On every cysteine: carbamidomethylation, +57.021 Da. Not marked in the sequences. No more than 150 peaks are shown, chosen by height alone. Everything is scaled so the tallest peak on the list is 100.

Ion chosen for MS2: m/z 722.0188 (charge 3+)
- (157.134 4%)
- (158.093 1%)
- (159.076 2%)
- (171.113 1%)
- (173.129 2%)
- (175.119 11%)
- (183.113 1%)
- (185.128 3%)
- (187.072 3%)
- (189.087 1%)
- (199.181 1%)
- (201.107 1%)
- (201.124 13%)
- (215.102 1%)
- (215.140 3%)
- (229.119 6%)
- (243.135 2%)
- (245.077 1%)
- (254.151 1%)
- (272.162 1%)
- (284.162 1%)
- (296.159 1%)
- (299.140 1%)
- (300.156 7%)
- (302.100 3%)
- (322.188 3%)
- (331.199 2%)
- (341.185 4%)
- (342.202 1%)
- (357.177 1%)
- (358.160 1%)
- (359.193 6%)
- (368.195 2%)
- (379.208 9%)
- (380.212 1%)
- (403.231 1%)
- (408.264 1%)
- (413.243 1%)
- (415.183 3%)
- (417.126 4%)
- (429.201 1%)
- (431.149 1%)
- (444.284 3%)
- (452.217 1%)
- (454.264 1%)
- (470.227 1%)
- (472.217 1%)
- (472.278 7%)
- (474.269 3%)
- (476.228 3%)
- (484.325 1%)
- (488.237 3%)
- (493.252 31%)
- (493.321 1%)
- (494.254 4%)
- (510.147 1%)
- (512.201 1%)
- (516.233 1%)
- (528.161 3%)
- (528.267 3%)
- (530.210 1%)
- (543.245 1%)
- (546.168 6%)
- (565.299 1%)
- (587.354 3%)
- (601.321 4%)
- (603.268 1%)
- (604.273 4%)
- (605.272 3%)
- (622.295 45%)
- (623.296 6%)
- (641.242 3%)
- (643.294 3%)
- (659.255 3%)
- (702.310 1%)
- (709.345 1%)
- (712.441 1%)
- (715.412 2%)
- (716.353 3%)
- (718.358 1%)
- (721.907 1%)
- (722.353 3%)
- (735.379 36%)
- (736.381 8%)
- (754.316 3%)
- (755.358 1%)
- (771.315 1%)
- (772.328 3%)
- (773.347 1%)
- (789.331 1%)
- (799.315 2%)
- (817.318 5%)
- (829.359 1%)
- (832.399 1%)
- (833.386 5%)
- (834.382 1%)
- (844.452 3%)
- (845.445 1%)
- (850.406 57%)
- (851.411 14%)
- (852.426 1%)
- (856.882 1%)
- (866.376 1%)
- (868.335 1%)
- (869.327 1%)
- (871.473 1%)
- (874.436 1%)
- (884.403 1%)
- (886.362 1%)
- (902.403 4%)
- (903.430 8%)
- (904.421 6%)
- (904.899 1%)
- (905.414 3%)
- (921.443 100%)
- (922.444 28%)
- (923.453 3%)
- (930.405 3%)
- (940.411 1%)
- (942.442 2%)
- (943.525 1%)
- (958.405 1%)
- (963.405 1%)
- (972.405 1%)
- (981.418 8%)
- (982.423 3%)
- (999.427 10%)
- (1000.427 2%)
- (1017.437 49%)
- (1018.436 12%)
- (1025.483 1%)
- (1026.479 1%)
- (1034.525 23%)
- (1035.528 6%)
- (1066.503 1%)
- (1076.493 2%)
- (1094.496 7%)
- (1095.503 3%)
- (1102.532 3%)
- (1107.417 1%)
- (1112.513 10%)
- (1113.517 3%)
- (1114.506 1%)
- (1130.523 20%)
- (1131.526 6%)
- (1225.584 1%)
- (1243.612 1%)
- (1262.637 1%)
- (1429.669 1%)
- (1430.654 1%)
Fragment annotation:
175.119  y1
322.188  y2
379.208  y3
493.252  y4
622.295  y5
735.379  y6
368.195  y6++
850.406  y7
921.443  y8
1034.525  y9
1262.637  y11
903.430  y16++
201.124  b2
359.193  b4
472.278  b5
601.321  b6
716.353  b7
902.403  b9
1017.437  b10
1130.523  b11
1243.612  b12
1429.669  b14
158.093  y1-NH3
476.228  y4-NH3
718.358  y6-NH3
832.399  y7-H2O
833.386  y7-NH3
904.421  y8-NH3
452.217  y8-H2O++
565.299  y10-H2O++
183.113  b2-H2O
284.162  b3-H2O
341.185  b4-H2O
454.264  b5-H2O
755.358  b8-H2O
884.403  b9-H2O
999.427  b10-H2O
1112.513  b11-H2O
173.129  a2
331.199  a4
444.284  a5
1102.532  a11
157.134  int. IA-CO
159.076  int. TG
171.113  int. GI
185.128  int. IA
187.072  int. GE
189.087  int. ST
215.140  int. IE-CO
229.119  int. DL
243.135  int. IE
245.077  int. ED
254.151  int. TGI-H2O
272.162  int. TGI
300.156  int. GIE
302.100  int. EDG
342.202  int. DLI
357.177  int. LEN
358.160  int. IED
413.243  int. DLIA
415.183  int. GIED
417.126  int. DGED
429.201  int. ADLE
380.212  y3 M+1
494.254  y4 M+1
623.296  y5 M+1
736.381  y6 M+1
834.382  y7-NH3 M+1
851.411  y7 M+1
922.444  y8 M+1
923.453  y8 M+2
1000.427  b10-H2O M+1
1018.436  b10 M+1
1035.528  y9 M+1
1113.517  b11-H2O M+1
1131.526  b11 M+1
Putative peptide: ISTGIEDGEDLIADLENGFR
Posterior probability: 0.99
Mods: none
Chemical formula: C92H146N24O36
Bonds covered: 16 of 19
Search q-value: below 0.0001
Protein match: Cystathionine gamma-synthase (metB, P00935)
Neutral mass: 2163.035 Da
Residues whose order the peaks leave open: I1-S2, T3-G4, G8-E9

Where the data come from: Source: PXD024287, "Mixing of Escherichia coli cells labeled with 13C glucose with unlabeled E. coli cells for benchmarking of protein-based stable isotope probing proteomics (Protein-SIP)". In terms of species, the sample is from Escherichia coli. Benchmark for protein-based stable isotope probing (Protein-SIP) algorithms. Escherichia coli was grown to near-complete labeling on M9 glucose in which 1% or 10% of the glucose was single-carbon (13C2) or fully labeled (13C1-6) 13C glucose, in triplicate cultures. Labeled cells were then mixed with unlabeled cells at fixed ratios (50% to 99% unlabeled) to test quantification of partial labeling. Conditions of this sample: strain: K-12; material: cell pellet; medium: M9 minimal medium with glucose. Proteins were digested with trypsin. Fragmentation: HCD; instrument: Q Exactive Plus.